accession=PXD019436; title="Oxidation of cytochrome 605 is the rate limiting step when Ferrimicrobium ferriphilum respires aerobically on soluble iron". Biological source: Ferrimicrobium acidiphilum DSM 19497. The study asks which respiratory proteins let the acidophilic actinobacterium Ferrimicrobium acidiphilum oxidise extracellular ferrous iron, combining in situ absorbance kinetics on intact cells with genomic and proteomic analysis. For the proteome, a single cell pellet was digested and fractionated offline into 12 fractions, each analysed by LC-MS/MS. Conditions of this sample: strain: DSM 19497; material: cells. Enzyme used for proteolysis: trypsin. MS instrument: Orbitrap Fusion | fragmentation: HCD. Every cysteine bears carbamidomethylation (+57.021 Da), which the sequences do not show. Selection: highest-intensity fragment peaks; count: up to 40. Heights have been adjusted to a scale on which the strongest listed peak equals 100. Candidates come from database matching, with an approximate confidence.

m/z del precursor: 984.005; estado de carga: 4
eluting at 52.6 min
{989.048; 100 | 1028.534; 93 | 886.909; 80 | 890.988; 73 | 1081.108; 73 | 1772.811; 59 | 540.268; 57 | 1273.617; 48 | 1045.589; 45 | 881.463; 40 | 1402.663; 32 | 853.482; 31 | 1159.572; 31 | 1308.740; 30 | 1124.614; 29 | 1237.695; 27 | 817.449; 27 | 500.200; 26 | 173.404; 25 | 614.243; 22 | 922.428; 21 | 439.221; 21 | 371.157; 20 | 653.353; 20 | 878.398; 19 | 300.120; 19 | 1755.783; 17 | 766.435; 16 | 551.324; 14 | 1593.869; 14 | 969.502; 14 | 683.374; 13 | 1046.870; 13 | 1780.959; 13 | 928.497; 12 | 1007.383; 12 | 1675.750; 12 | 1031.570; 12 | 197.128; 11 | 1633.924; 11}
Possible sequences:
1. LGALNVDGLPSTRPIEFPVIAPSDAENMFDLLTYEK, 90%
Share of listed intensity explained: 84%
Cleavages seen: 17 of 35
Protein: Aminopeptidase (pepN, A0A0D8FXE1)
Neutral mass: 3931.991 Da
Residues the ladder does not order: L1-D7, G8-L9, P10-E16, P18-V19, S23-A25, Y34-K36
Peak labels:
ion	m/z
int(PV)	197.128
int(PSD)	300.120
int(APSD)	371.157
y3	439.221
int(PSDAE)	500.200
y4	540.268
b6-NH3	551.324
int(PSDAEN)	614.243
y5	653.353
b7	683.374
y6	766.435
b16²⁺	817.449
b9	853.482
y15-NH3²⁺	878.398
y7	881.463
y15²⁺	886.909
b17²⁺	890.988
y16²⁺	922.428
b19²⁺	989.048
y8	1028.534
b20²⁺	1045.589
b21²⁺	1081.108
y9	1159.572
y10	1273.617
y11	1402.663
y14	1675.750
y15-NH3	1755.783
y15	1772.811
b17	1780.959